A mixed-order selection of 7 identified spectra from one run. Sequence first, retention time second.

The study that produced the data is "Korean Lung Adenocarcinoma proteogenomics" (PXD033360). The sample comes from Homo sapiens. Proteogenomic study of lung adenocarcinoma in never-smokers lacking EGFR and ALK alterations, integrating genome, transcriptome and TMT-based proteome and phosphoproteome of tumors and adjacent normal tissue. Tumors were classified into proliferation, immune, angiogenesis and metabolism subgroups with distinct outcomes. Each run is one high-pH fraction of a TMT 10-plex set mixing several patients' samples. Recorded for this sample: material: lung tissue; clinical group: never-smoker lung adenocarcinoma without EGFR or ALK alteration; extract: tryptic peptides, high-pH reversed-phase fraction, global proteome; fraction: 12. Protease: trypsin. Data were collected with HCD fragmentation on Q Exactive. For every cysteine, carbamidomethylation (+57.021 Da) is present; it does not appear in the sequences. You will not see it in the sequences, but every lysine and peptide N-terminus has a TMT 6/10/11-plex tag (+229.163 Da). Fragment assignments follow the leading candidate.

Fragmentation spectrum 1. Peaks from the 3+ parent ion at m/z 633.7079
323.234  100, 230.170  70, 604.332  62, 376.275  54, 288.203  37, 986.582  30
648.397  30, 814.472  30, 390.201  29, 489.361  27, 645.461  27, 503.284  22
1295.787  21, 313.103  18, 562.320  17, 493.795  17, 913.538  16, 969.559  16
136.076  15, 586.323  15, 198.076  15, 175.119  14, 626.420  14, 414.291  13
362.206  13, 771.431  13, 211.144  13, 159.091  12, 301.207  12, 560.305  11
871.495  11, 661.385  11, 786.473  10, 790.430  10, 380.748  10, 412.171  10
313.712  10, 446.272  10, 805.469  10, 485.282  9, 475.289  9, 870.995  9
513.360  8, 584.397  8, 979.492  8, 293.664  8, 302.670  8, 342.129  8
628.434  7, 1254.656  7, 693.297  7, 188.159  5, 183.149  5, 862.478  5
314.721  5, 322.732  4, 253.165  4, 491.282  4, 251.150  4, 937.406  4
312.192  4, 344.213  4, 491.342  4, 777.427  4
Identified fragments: 183.149 [int PL-CO]; 211.144 [int PL]; 230.170 [whole tag]; 312.192 [int LTP]; 314.721 [y3-NH3^2+]; 323.234 [y3^2+]; 342.129 [int PED]; 362.206 [a1]; 376.275 [y1]; 380.748 [y4^2+]; 390.201 [b1]; 475.289 [a2]; 493.795 [y6^2+]; 503.284 [b2]; 586.323 [b3-H2O]; 604.332 [b3]; 628.434 [y3-NH3]; 645.461 [y3]; 648.397 [y9^2+]; 786.473 [a5]; 814.472 [b5]; 913.538 [b6]; 969.559 [y6-NH3]; 986.582 [y6]; 1254.656 [b9]; 1295.787 [y9]
Putative IDs:
1. CLTPLVPEDLRK (almost certain)
RT (min): 146.1

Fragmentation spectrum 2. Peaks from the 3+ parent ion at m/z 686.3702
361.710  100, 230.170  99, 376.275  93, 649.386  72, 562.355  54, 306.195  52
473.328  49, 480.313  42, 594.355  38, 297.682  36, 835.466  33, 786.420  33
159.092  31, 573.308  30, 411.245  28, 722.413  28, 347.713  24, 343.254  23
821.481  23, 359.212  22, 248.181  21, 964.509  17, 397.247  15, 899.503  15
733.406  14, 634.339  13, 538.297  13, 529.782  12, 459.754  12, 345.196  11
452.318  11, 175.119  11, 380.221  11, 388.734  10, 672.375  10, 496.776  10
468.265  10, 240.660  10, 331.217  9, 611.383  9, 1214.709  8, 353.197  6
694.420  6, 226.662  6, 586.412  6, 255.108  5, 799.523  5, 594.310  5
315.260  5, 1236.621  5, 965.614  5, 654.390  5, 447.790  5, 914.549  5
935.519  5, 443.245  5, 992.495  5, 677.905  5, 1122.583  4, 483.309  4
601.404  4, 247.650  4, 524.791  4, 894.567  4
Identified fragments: 159.092 [W immonium]; 230.170 [whole tag]; 240.660 [b2^2+]; 297.682 [b3^2+]; 315.260 [a1]; 343.254 [b1]; 353.197 [b4-NH3^2+]; 361.710 [b4^2+]; 376.275 [y1]; 411.245 [b5^2+]; 452.318 [a2]; 459.754 [b6-NH3^2+]; 468.265 [b6^2+]; 480.313 [b2]; 496.776 [b7^2+]; 538.297 [b8-H2O^2+]; 562.355 [y2]; 594.355 [b3]; 649.386 [y3]; 694.420 [a4]; 722.413 [b4]; 821.481 [b5]; 835.466 [y4]; 935.519 [b6]; 964.509 [y5]; 1122.583 [y7]; 1236.621 [y8]
Putative IDs:
1. LHNQVNGTEWSWK (almost certain)
Apparently also in the isolation window: DFAAVEEVAPAKPPR, 3+, precursor 685.72. Ions: 175.119 [y1]; 634.339 [b4]; 733.406 [b5]; 894.567 [y6]; 965.614 [y7]
RT (min): 136.8

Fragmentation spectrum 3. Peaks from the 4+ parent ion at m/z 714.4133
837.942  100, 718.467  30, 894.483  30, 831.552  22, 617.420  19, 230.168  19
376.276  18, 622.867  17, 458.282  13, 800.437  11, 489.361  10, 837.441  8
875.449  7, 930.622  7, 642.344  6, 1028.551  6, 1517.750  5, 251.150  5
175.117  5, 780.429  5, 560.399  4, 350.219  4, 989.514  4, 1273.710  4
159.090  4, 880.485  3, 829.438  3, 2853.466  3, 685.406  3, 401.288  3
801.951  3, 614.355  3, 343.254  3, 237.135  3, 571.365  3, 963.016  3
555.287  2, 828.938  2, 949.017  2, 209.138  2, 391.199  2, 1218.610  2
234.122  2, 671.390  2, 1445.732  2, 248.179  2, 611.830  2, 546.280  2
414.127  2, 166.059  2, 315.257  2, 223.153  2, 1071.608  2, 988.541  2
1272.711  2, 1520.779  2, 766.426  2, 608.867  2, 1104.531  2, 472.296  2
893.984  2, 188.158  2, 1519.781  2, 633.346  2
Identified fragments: 159.090 [W immonium]; 209.138 [int HV-CO]; 223.153 [int IH-CO]; 230.168 [whole tag]; 237.135 [int HV]; 251.150 [int IH]; 315.257 [a1]; 343.254 [b1]; 350.219 [int IHV]; 376.276 [y1]; 458.282 [b2]; 489.361 [y2]; 560.399 [y3]; 571.365 [b3]; 614.355 [b7-NH3^2+]; 617.420 [y4]; 622.867 [b7^2+]; 642.344 [b12^3+]; 685.406 [b4]; 718.467 [y5]; 780.429 [b9^2+]; 800.437 [b5]; 828.938 [b10-H2O^2+]; 829.438 [b10-H2O^2+ iso1]; 831.552 [y6]; 837.942 [b10^2+]; 894.483 [b11^2+]; 930.622 [y7]; 963.016 [b12^2+]
Putative IDs:
1. LDLNDSKWEDIHVITGALK (almost certain)
RT (min): 165.4

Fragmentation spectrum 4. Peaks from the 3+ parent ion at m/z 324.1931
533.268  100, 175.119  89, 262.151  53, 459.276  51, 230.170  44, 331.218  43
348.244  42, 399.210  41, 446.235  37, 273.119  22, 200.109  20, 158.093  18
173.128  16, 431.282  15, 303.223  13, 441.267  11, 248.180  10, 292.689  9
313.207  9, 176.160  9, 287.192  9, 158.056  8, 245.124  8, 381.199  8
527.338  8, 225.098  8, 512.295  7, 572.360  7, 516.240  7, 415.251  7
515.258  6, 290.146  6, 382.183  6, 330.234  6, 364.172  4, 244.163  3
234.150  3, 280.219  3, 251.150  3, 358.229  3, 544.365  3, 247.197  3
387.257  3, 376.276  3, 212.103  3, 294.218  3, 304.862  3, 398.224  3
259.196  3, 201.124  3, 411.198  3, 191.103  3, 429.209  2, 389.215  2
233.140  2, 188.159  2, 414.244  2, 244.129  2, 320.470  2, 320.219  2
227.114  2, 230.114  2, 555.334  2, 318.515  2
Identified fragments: 158.093 [y1-NH3]; 175.119 [y1]; 191.103 [y3-H2O^2+]; 200.109 [y3^2+]; 225.098 [int HS]; 230.170 [whole tag]; 245.124 [y2-NH3]; 251.150 [int LH]; 262.151 [y2]; 303.223 [a1]; 318.515 [precursor-NH3^3+]; 331.218 [b1]; 381.199 [y3-H2O]; 382.183 [y3-NH3]; 399.210 [y3]; 431.282 [a3]; 441.267 [b3-H2O]; 459.276 [b3]; 512.295 [y4]; 544.365 [a4]; 572.360 [b4]
Putative IDs:
1. TGALHSR (highly likely)
RT (min): 57.7

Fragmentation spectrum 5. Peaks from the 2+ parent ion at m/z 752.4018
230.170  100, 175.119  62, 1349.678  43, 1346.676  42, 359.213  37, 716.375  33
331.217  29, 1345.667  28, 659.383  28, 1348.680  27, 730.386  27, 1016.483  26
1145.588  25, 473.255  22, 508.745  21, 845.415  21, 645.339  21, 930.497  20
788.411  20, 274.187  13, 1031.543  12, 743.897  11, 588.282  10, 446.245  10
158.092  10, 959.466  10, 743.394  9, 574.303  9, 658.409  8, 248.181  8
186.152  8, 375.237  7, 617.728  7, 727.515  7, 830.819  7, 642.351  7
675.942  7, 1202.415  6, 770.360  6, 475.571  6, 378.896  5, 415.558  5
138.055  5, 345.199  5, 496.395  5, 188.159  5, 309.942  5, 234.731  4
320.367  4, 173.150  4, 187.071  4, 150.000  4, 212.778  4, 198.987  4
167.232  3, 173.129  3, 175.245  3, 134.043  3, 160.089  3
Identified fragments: 158.092 [y1-NH3]; 175.119 [y1]; 230.170 [whole tag]; 274.187 [y2]; 331.217 [a1]; 359.213 [b1]; 375.237 [y3]; 473.255 [b2]; 574.303 [b3]; 642.351 [y6-NH3]; 645.339 [b4]; 659.383 [y6]; 716.375 [b5]; 743.394 [precursor-H2O^2+]; 743.897 [precursor-H2O^2+ iso1]; 845.415 [b6]; 930.497 [y9]; 959.466 [b7]; 1016.483 [b8]; 1031.543 [y10]; 1145.588 [y11]
Putative IDs:
1. ENTAAENGLTVR (almost certain)
RT (min): 102.0

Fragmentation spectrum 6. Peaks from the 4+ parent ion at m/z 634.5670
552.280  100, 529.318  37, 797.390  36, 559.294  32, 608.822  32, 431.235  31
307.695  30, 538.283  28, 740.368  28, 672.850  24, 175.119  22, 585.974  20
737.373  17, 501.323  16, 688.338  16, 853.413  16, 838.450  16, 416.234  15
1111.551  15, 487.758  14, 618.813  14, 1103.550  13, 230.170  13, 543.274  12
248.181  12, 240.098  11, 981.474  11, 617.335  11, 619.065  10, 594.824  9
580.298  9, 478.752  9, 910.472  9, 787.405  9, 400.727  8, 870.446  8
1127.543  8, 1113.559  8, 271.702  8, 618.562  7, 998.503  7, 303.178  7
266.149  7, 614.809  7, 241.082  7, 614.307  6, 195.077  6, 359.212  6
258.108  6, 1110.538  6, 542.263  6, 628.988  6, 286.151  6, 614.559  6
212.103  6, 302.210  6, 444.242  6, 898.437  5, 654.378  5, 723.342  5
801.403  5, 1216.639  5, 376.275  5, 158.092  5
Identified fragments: 158.092 [y1-NH3]; 175.119 [y1]; 230.170 [whole tag]; 240.098 [int QE-H2O]; 258.108 [int QE]; 286.151 [y2-NH3]; 303.178 [y2]; 307.695 [b3^2+]; 400.727 [b5^2+]; 431.235 [y3]; 444.242 [b6^2+]; 478.752 [b7-H2O^2+]; 487.758 [b7^2+]; 542.263 [y4-NH3]; 543.274 [b8-H2O^2+]; 552.280 [b8^2+]; 559.294 [y4]; 608.822 [b9^2+]; 618.562 [precursor-CH4SO^4+]; 618.813 [precursor-CH4SO^4+ iso1]; 619.065 [precursor-CH4SO^4+ iso2]; 654.378 [b4-NH3]; 672.850 [b10^2+]; 688.338 [y5]; 737.373 [b11^2+]; 787.405 [y6]; 801.403 [b12^2+]; 870.446 [b6-NH3]; 998.503 [y8-CH4SO]; 1103.550 [b8]; 1127.543 [y9-CH4SO]; 1216.639 [b9]
Putative IDs:
1. RLDGESSELQEQM[+15.9949]VEQQQR (highly likely)
Apparently also in the isolation window: EGIPPDQQR, 2+, precursor 634.84. Ions: 416.234 [b2]; 529.318 [b3]; 740.368 [y6]; 838.450 [b6]; 910.472 [y8]
RT (min): 92.3

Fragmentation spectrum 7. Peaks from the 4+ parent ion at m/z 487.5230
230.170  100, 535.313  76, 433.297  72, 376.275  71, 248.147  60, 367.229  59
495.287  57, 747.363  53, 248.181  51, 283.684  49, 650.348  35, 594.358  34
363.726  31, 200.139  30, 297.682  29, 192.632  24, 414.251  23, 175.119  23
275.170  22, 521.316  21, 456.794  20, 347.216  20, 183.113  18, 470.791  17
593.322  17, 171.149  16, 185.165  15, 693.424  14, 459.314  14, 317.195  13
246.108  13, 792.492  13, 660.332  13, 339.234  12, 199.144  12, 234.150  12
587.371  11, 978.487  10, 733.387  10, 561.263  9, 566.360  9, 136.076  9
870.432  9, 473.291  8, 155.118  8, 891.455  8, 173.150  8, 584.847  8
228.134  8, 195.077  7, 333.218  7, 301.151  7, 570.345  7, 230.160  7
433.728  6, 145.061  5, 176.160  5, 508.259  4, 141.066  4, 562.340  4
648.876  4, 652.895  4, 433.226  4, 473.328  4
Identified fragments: 230.170 [whole tag]; 248.147 [b2^2+]; 297.682 [b3^2+]; 339.234 [a1]; 347.216 [b4^2+]; 367.229 [b1]; 376.275 [y1]; 433.297 [y2]; 495.287 [b2]; 566.360 [a3]; 593.322 [y3]; 594.358 [b3]; 650.348 [y4]; 693.424 [b4]; 733.387 [y5-H2O]; 792.492 [b5]; 891.455 [y7-CH4SO]; 978.487 [y8-CH4SO]
Putative IDs:
1. HQVVVISGM[+15.9949]TGCGK (highly likely)
RT (min): 88.5